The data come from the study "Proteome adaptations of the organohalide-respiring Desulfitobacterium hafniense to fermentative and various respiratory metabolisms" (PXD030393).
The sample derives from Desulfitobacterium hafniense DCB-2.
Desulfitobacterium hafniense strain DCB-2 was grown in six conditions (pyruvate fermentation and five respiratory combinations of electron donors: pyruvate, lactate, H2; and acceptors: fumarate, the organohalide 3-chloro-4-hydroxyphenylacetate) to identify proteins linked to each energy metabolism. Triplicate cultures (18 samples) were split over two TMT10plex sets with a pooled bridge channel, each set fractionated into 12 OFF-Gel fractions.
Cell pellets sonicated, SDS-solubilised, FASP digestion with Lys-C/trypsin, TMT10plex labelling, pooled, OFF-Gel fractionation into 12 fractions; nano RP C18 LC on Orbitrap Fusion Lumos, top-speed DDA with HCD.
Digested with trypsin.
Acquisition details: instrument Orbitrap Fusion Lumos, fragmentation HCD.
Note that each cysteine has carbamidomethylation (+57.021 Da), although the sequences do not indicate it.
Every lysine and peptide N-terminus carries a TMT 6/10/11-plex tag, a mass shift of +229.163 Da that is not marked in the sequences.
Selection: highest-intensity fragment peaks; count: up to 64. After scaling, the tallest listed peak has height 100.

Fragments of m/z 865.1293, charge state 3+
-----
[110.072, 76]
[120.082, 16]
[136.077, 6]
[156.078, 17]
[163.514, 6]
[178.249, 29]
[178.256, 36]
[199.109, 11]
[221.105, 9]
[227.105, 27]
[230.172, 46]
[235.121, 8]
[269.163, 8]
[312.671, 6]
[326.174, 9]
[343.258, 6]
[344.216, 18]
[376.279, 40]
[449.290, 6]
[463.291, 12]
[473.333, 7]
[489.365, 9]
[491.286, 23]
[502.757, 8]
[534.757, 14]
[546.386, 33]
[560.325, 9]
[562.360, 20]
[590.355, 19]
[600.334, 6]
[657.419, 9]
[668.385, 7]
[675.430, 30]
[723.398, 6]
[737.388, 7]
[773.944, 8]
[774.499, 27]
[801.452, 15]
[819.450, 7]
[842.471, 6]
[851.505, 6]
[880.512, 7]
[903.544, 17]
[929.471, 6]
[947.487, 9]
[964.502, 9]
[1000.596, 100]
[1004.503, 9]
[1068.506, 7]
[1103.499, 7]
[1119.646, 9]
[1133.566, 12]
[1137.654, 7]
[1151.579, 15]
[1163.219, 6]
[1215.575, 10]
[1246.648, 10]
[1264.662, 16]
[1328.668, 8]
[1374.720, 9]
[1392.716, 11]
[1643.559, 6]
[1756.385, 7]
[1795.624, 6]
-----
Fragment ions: 376.279 y1 +K, 489.365 y2 +L, 546.386 y3 +G, 675.430 y4 +E, 774.499 y5 +V, 903.544 y6 +E, 1000.596 y7 +P, 1137.654 y8 +H, 344.216 b1 +N, 491.286 b2 +F, 590.355 b3 +V, 1068.506 b8, 1215.575 b9 +F, 1328.668 b10 +L, 657.419 y4-H2O, 1119.646 y8-H2O, 560.325 y8-H2O++, 463.291 a2, 562.360 a3, 199.109 internal PE-CO, 227.105 internal PE, 235.121 internal HP, 326.174 internal PEV, 110.072 imm H, 120.082 imm F, 230.172 whole tag
Proposed sequence: NFVM(diox)GSNGFLQHPEVEGLK
Probability: 85%
Modifications: dioxidation on M4 | Chemical formula: C110[13C]8H183N27[15N]2O34S | Calculated monoisotopic mass: 2592.3412 Da | Matched intensity: 62% | Bond coverage: 14 of 18 | From protein: Uroporphyrinogen decarboxylase (URO-D) domain-containing protein (Dhaf_3885, B8FSB3)